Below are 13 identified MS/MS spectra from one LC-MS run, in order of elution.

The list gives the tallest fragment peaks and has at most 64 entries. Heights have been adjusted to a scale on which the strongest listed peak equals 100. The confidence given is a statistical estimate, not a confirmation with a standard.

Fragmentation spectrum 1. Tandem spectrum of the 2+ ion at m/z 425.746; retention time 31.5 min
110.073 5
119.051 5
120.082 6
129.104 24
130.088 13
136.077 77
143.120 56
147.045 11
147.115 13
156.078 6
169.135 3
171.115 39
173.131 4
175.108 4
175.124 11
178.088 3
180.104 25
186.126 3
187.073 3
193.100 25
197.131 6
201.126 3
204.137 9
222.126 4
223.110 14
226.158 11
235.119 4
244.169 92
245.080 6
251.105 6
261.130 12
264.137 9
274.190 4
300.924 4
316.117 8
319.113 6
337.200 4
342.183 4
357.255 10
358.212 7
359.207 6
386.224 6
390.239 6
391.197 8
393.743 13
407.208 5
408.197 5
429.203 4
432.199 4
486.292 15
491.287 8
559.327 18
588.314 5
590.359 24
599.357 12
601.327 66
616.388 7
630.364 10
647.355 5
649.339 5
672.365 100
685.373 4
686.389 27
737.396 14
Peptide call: IM[Oxidation]VTSVGK - 90%
Intensity explained: 16% | Cleavages seen: 6 of 7 | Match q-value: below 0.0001 | Measured neutral mass: 849.477 Da | Order not shown by the fragments: S5-V6
Peak labels:
mz,ion
147.115,y1 +K
204.137,y2 +G
390.239,y4 +SV
491.287,y5 +T
590.359,y6 +V
737.396,y7 +M[Oxidation]
261.130,b2 +IM[Oxidation]
647.355,b6
129.104,y1-H2O
130.088,y1-NH3
186.126,y2-H2O
197.131,b2-CH4SO
393.743,parent-CH4SO 2+

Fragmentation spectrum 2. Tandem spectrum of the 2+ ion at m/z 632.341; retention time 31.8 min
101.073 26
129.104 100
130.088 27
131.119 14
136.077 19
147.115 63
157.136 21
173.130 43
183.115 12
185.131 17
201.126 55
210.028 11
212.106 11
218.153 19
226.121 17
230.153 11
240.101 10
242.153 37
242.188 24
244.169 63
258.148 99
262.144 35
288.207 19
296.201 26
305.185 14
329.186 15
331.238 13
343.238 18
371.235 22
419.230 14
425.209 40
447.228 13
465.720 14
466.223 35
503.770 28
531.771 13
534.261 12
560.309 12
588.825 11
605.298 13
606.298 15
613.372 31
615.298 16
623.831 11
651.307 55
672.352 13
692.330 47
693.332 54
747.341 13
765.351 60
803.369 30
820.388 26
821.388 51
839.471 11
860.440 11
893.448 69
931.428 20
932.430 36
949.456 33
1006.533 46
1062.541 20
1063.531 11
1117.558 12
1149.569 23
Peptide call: SGIIKNPEYDK - 99%
Intensity explained: 45% | Cleavages seen: 9 of 10 | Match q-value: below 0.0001 | Measured neutral mass: 1262.667 Da | Order not shown by the fragments: P7-E8
Peak labels:
mz,ion
147.115,y1 +K
262.144,y2 +D
425.209,y3 +Y
651.307,y5 +PE
765.351,y6 +N
893.448,y7 +K
447.228,y7 2+
1006.533,y8 +I
503.770,y8 2+
560.309,y9 2+ +I
588.825,y10 2+ +G
258.148,b3 +SGI
371.235,b4 +I
613.372,b6 +KN
839.471,b8 +PE
1117.558,b10 +YD
129.104,y1-H2O
130.088,y1-NH3
747.341,y6-H2O
230.153,a3
343.238,a4
623.831,parent-NH3 2+
136.077,imm Y
Probable second peptide in the scan: ISLQQSADNSAK, charge 2, m/z 631.33; its peaks: b2 201.126, y2 218.153, y3 305.185, y4 419.230, y5 534.261, y6 605.298, y7 692.330, y8 820.388

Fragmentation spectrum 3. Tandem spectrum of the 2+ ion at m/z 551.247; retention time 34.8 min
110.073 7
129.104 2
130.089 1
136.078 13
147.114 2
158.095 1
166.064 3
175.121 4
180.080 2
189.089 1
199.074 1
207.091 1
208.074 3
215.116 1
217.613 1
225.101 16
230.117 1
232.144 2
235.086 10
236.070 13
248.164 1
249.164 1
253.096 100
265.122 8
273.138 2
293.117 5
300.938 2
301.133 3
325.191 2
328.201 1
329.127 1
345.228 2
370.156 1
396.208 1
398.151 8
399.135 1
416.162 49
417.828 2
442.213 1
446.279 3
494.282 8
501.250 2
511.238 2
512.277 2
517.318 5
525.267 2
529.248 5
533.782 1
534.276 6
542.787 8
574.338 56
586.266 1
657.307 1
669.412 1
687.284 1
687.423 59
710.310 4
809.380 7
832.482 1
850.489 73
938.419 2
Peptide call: YEVTDDMTK - 90%
Intensity explained: 9% | Cleavages seen: 5 of 8 | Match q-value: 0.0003 | Measured neutral mass: 1100.479 Da | Order not shown by the fragments: T4-M7
Peak labels:
mz,ion
147.114,y1 +K
248.164,y2 +T
710.310,y6
809.380,y7 +V
938.419,y8 +E
293.117,b2 +YE
129.104,y1-H2O
130.089,y1-NH3
265.122,a2
136.078,imm Y
Probable second peptide in the scan: DHYIGATIGR, charge 2, m/z 551.79; its peaks: y1 175.121, y2 232.144, b2 253.096, y3 345.228, b3 416.162, y4 446.279, y5 517.318, b4 529.248, y6 574.338, b5 586.266, b6 657.307, y7 687.423, y8 850.489

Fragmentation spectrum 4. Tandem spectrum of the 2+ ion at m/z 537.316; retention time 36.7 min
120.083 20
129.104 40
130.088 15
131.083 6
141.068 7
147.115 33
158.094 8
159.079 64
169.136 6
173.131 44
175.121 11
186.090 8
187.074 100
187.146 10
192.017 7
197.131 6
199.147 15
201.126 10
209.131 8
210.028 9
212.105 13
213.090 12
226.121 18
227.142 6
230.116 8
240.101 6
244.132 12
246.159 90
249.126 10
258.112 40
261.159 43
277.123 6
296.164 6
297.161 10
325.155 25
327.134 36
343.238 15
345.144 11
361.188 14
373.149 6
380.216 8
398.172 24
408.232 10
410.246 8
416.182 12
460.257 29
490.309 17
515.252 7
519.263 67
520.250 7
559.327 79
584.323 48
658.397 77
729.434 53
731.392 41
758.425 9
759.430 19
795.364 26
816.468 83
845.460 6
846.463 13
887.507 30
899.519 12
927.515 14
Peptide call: RALQDFPVK - 90%
Intensity explained: 17% | Cleavages seen: 3 of 8 | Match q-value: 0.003 | Measured neutral mass: 1072.617 Da | Order not shown by the fragments: R1-D5, P7-V8
Peak labels:
mz,ion
147.115,y1 +K
343.238,y3 +PV
490.309,y4 +F
584.323,b5
731.392,b6 +F
927.515,b8 +PV
129.104,y1-H2O
130.088,y1-NH3
899.519,a8
120.083,imm F

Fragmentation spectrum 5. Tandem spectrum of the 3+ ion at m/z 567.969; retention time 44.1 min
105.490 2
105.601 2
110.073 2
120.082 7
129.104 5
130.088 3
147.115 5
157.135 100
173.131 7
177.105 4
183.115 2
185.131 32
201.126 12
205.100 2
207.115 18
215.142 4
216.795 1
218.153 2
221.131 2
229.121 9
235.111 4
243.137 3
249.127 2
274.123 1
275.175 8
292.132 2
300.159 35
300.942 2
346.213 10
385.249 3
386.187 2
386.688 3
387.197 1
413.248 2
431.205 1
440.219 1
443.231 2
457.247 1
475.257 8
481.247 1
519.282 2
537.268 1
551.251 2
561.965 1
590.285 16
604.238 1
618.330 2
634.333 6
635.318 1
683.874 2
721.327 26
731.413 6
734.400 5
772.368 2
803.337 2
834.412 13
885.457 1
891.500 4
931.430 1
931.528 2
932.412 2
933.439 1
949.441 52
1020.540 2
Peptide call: SFTVTENGKEIFTTK - 90%
Intensity explained: 12% | Cleavages seen: 4 of 14 | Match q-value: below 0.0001 | Measured neutral mass: 1700.885 Da | Order not shown by the fragments: S1-F2, T5-T14
Peak labels:
mz,ion
147.115,y1 +K
634.333,y11 2+
683.874,y12 2+ +V
734.400,y13 2+ +T
235.111,b2 +SF
129.104,y1-H2O
130.088,y1-NH3
1020.540,y9-NH3
207.115,a2
561.965,parent-H2O 3+
120.082,imm F
Probable second peptide in the scan: AIDLMDEAGAK, charge 2, m/z 567.29; its peaks: b2 185.131, y2 218.153, y3 275.175, b3 300.159, y4 346.213, b4 413.248, y5 475.257, y6 590.285, y7 721.327, y8 834.412, y9 949.441

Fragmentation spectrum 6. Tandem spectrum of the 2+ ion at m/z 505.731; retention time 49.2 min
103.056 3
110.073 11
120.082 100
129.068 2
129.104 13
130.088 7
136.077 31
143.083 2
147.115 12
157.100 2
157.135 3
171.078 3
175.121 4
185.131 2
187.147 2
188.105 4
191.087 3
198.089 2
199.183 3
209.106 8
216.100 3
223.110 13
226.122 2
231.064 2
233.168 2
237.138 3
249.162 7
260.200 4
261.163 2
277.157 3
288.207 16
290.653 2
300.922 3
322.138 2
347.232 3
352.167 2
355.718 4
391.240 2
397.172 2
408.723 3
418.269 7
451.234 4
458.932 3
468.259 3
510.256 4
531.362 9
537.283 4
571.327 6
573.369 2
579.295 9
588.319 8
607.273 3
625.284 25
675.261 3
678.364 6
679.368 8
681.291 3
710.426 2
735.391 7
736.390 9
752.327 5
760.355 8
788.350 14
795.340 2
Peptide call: HAMGIDYFG - 99%
Intensity explained: 49% | Cleavages seen: 5 of 8 | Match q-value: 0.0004 | Measured neutral mass: 1009.447 Da | Order not shown by the fragments: H1-A2, M3-G4, F8-G9
Peak labels:
mz,ion
223.110,y2 +FG
209.106,b2 +HA
397.172,b4 +MG
510.256,b5 +I
625.284,b6 +D
788.350,b7 +Y
322.138,b3-H2O
607.273,b6-H2O
760.355,a7
110.073,imm H
120.082,imm F
136.077,imm Y
Probable second peptide in the scan: HVDVQVVFGGADIR, charge 3, m/z 504.61; its peaks: y1 175.121, b2 237.138, y2 288.207, b3 352.167, b4 451.234, b5 579.295, y6 588.319, b6 678.364, y7 735.391

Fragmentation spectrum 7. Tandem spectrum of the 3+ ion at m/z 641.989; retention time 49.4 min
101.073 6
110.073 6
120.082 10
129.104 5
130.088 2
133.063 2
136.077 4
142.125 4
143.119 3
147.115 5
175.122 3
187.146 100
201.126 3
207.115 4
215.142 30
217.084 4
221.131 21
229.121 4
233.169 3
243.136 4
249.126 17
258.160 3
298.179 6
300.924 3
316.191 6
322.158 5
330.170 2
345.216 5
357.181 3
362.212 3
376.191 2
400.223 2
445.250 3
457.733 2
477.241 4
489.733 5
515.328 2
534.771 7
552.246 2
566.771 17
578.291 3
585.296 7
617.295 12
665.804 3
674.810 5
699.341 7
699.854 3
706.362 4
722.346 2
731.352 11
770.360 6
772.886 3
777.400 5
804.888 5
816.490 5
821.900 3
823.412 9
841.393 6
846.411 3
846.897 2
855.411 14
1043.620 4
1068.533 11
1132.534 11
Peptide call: TITFLDTPGHAAFTEM[Oxidation]R - 99%
Intensity explained: 82% | Cleavages seen: 11 of 16 | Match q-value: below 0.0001 | Measured neutral mass: 1922.945 Da | Order not shown by the fragments: T1-I2, P8-G9, A12-E15
Peak labels:
mz,ion
175.122,y1 +R
322.158,y2 +M[Oxidation]
770.360,y6
841.393,y7 +A
489.733,y8 2+ +H
1132.534,y10 +PG
566.771,y10 2+
617.295,y11 2+ +T
674.810,y12 2+ +D
731.352,y13 2+ +L
804.888,y14 2+ +F
855.411,y15 2+ +T
215.142,b2 +TI
316.191,b3 +T
258.160,y2-CH4SO
706.362,y6-CH4SO
777.400,y7-CH4SO
457.733,y8-CH4SO 2+
1068.533,y10-CH4SO
534.771,y10-CH4SO 2+
585.296,y11-CH4SO 2+
665.804,y12-H2O 2+
722.346,y13-H2O 2+
772.886,y14-CH4SO 2+
823.412,y15-CH4SO 2+
846.411,y15-H2O 2+
846.897,y15-NH3 2+
298.179,b3-H2O
445.250,b4-H2O
187.146,a2
201.126,LD-CO internal
217.084,DT internal
221.131,TF-CO internal
229.121,LD internal
249.126,TF internal
330.170,LDT internal
362.212,ITF internal
376.191,FLD internal
477.241,TFLD internal
110.073,imm H
120.082,imm F

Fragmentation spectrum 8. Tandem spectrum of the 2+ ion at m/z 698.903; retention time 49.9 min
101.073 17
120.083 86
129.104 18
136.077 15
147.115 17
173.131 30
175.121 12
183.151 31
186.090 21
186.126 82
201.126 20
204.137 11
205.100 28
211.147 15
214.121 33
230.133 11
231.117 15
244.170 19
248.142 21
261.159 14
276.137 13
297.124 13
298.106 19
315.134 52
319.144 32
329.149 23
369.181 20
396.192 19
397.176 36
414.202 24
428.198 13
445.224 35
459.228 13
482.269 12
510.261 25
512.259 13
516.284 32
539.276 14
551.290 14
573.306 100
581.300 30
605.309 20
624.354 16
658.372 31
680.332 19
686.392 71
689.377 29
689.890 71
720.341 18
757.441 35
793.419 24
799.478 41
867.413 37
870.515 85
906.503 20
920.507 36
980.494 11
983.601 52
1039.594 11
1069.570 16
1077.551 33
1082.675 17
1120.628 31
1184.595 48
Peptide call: QGEVIAILGPSGAGK - 99%
Intensity explained: 46% | Cleavages seen: 10 of 14 | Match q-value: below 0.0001 | Measured neutral mass: 1395.791 Da | Order not shown by the fragments: Q1-G2, P10-A13
Peak labels:
mz,ion
147.115,y1 +K
204.137,y2 +G
516.284,y6
573.306,y7 +G
686.392,y8 +L
799.478,y9 +I
870.515,y10 +A
983.601,y11 +I
1082.675,y12 +V
186.090,b2 +QG
315.134,b3 +E
414.202,b4 +V
129.104,y1-H2O
186.126,y2-H2O
297.124,b3-H2O
298.106,b3-NH3
396.192,b4-H2O
397.176,b4-NH3
510.261,b5-NH3
581.300,b6-NH3
101.073,a1
689.890,parent-H2O 2+
Probable second peptide in the scan: NVDYLIEYGSPK, charge 2, m/z 699.36; its peaks: b2 214.121, y2 244.170, b3 329.149, y5 551.290, y6 680.332, y7 793.419, y8 906.503, y9 1069.570, y10 1184.595

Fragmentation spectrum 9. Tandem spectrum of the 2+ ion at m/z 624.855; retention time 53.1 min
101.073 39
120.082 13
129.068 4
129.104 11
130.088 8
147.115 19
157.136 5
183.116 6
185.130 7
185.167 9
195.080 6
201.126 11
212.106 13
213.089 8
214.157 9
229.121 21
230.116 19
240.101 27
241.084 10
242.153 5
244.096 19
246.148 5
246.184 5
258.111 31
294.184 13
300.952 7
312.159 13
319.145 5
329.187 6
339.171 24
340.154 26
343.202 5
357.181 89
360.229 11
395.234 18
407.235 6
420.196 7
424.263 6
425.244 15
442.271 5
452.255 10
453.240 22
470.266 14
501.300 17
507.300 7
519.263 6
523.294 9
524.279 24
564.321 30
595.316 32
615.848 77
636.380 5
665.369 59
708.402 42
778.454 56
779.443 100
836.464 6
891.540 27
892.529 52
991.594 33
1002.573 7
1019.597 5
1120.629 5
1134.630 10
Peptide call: QEVIALAETFK - 99%
Intensity explained: 68% | Cleavages seen: 10 of 10 | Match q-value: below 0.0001 | Measured neutral mass: 1247.695 Da | Order not shown by the fragments: none
Peak labels:
mz,ion
147.115,y1 +K
294.184,y2 +F
395.234,y3 +T
524.279,y4 +E
595.316,y5 +A
708.402,y6 +L
779.443,y7 +A
892.529,y8 +I
991.594,y9 +V
1120.629,y10 +E
258.111,b2 +QE
357.181,b3 +V
470.266,b4 +I
129.104,y1-H2O
130.088,y1-NH3
240.101,b2-H2O
241.084,b2-NH3
339.171,b3-H2O
340.154,b3-NH3
452.255,b4-H2O
453.240,b4-NH3
523.294,b5-H2O
636.380,b6-H2O
836.464,b8-H2O
101.073,a1
230.116,a2
329.187,a3
442.271,a4
615.848,parent-H2O 2+
157.136,IA-CO internal
185.130,IA internal
201.126,EV-CO internal
229.121,EV internal
120.082,imm F

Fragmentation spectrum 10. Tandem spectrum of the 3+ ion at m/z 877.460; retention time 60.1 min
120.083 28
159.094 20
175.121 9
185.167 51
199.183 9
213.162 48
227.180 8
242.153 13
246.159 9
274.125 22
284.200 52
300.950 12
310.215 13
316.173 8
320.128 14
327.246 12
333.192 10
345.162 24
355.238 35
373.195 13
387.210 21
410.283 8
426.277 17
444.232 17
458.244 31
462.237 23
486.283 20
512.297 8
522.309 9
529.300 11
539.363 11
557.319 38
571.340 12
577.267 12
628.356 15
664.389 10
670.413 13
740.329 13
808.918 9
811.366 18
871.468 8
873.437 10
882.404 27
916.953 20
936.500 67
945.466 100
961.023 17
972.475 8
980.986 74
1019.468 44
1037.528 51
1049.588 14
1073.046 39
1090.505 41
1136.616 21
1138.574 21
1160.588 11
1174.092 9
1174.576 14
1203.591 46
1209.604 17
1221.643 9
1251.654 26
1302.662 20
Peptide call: IVAAMALAGSENSLVLAHAAYDETGR - 99%
Intensity explained: 68% | Cleavages seen: 21 of 25 | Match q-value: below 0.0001 | Measured neutral mass: 2629.358 Da | Order not shown by the fragments: I1-V2, N12-L14, T24-G25
Peak labels:
mz,ion
175.121,y1 +R
333.192,y3 +TG
462.237,y4 +E
577.267,y5 +D
740.329,y6 +Y
811.366,y7 +A
882.404,y8 +A
1019.468,y9 +H
1090.505,y10 +A
1203.591,y11 +L
1302.662,y12 +V
808.918,y15 2+ +NSL
873.437,y16 2+ +E
916.953,y17 2+ +S
945.466,y18 2+ +G
980.986,y19 2+ +A
1037.528,y20 2+ +L
1073.046,y21 2+ +A
1138.574,y22 2+ +M
1174.092,y23 2+ +A
1209.604,y24 2+ +A
213.162,b2 +IV
284.200,b3 +A
355.238,b4 +A
486.283,b5 +M
557.319,b6 +A
972.475,y19-NH3 2+
185.167,a2
327.246,a4
242.153,VAA internal
274.125,AAM internal
316.173,MAL internal
345.162,AAMA internal
373.195,VAAM internal
387.210,AMAL internal

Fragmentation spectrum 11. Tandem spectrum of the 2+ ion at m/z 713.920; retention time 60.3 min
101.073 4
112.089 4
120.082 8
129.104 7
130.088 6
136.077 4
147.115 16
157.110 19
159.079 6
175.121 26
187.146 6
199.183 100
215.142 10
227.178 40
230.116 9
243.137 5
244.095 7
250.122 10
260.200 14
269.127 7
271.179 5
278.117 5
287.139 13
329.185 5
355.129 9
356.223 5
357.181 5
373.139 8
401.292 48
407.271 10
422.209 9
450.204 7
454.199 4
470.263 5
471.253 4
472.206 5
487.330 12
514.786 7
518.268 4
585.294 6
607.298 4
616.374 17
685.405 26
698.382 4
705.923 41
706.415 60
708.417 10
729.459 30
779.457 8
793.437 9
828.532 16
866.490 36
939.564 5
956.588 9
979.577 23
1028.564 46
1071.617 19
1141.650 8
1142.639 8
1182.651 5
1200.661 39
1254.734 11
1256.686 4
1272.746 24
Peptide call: LIEDQVIENILK - 99%
Intensity explained: 40% | Cleavages seen: 9 of 11 | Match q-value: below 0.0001 | Measured neutral mass: 1425.825 Da | Order not shown by the fragments: N9-I10
Peak labels:
mz,ion
147.115,y1 +K
260.200,y2 +L
487.330,y4 +NI
616.374,y5 +E
729.459,y6 +I
828.532,y7 +V
956.588,y8 +Q
1071.617,y9 +D
1200.661,y10 +E
227.178,b2 +LI
356.223,b3 +E
471.253,b4 +D
698.382,b6 +QV
129.104,y1-H2O
130.088,y1-NH3
939.564,y8-NH3
1182.651,y10-H2O
199.183,a2
355.129,EDQ-H2O internal
357.181,IEN internal
373.139,EDQ internal
101.073,imm Q
Probable second peptide in the scan: ATNYLSAGMIFLK, charge 2, m/z 714.89; its peaks: b3 287.139, y3 407.271, b4 450.204, y6 708.417, y7 779.457, y8 866.490, y9 979.577, y10 1142.639, y11 1256.686

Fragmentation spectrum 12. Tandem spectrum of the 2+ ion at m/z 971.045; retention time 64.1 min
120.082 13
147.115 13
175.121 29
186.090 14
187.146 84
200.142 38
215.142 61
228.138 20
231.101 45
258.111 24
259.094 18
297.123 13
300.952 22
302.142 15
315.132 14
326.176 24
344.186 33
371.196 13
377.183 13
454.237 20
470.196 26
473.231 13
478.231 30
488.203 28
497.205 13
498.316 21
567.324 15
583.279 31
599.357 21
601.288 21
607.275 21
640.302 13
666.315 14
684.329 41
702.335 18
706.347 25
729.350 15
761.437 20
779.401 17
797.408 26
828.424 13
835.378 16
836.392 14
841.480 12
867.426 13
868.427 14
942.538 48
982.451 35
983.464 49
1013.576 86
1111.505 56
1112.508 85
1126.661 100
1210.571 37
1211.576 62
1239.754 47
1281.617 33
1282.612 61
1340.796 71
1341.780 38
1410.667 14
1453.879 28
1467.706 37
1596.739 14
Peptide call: TEAGELTILATELTHLTK - 99%
Intensity explained: 37% | Cleavages seen: 11 of 17 | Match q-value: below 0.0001 | Measured neutral mass: 1940.075 Da | Order not shown by the fragments: T1-E2, G4-E5, E12-L13, T14-T17
Peak labels:
mz,ion
147.115,y1 +K
599.357,y5
841.480,y7 +EL
942.538,y8 +T
1013.576,y9 +A
1126.661,y10 +L
1239.754,y11 +I
1340.796,y12 +T
1453.879,y13 +L
231.101,b2 +TE
302.142,b3 +A
488.203,b5 +GE
601.288,b6 +L
702.335,b7 +T
470.196,b5-H2O
583.279,b6-H2O
684.329,b7-H2O
797.408,b8-H2O
258.111,EAG internal
371.196,AGEL internal
Probable second peptide in the scan: TLEEGQAVEFEVETSDR, charge 2, m/z 969.96; its peaks: y1 175.121, b2 215.142, b3 344.186, y3 377.183, b4 473.231, y4 478.231, y5 607.275, y6 706.347, b7 729.350, b8 828.424, y9 1111.505, y10 1210.571, y11 1281.617

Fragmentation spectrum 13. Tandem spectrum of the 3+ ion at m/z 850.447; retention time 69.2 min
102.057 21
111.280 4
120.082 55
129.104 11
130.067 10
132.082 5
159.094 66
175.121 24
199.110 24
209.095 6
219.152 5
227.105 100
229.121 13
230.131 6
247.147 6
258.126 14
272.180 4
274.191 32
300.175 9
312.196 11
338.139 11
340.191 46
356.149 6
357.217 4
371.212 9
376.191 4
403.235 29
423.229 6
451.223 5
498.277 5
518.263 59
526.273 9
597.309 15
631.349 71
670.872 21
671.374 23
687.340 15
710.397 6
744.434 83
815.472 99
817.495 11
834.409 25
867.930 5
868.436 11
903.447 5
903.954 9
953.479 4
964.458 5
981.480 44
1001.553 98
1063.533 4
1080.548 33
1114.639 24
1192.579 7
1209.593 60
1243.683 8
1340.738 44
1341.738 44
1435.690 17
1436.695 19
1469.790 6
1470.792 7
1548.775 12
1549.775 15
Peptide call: KLDTNDFFVEPEIWAILDEVR - 99%
Intensity explained: 95% | Cleavages seen: 16 of 20 | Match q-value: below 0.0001 | Measured neutral mass: 2548.319 Da | Order not shown by the fragments: K1-D3, T4-D6
Peak labels:
mz,ion
175.121,y1 +R
274.191,y2 +V
403.235,y3 +E
518.263,y4 +D
631.349,y5 +L
744.434,y6 +I
815.472,y7 +A
1001.553,y8 +W
1114.639,y9 +I
1243.683,y10 +E
1340.738,y11 +P
670.872,y11 2+
1469.790,y12 +E
357.217,b3 +KLD
687.340,b6 +TND
834.409,b7 +F
981.480,b8 +F
1080.548,b9 +V
1209.593,b10 +E
1435.690,b12 +PE
1548.775,b13 +I
867.930,b14 2+ +W
903.447,b15 2+ +A
340.191,b3-NH3
964.458,b8-NH3
953.479,a8
199.110,EP-CO internal
209.095,EP-H2O internal
219.152,FV-CO internal
227.105,EP internal
229.121,LD internal
230.131,WA-CO internal
247.147,FV internal
258.126,WA internal
272.180,IW-CO internal
300.175,IW internal
338.139,EPE-H2O internal
356.149,EPE internal
371.212,IWA internal
376.191,FVE internal
526.273,PEIW internal
597.309,PEIWA internal
710.397,PEIWAI internal
102.057,imm E
120.082,imm F
159.094,imm W
671.374,y11 2+ isotope
868.436,b14 2+ isotope
903.954,b15 2+ isotope
1341.738,y11 isotope
1436.695,b12 isotope
1470.792,y12 isotope
1549.775,b13 isotope

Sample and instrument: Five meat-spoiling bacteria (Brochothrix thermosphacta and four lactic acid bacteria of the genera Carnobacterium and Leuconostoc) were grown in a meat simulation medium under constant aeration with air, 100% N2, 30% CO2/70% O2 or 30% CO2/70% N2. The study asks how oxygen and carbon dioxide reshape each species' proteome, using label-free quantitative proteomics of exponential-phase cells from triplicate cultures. Recorded for this sample: material: bacterial cells; medium: meat simulation medium; time: exponential growth phase. The digest was prepared with trypsin. The fragmentation method was HCD, and the measurements were made on Q Exactive HF-X.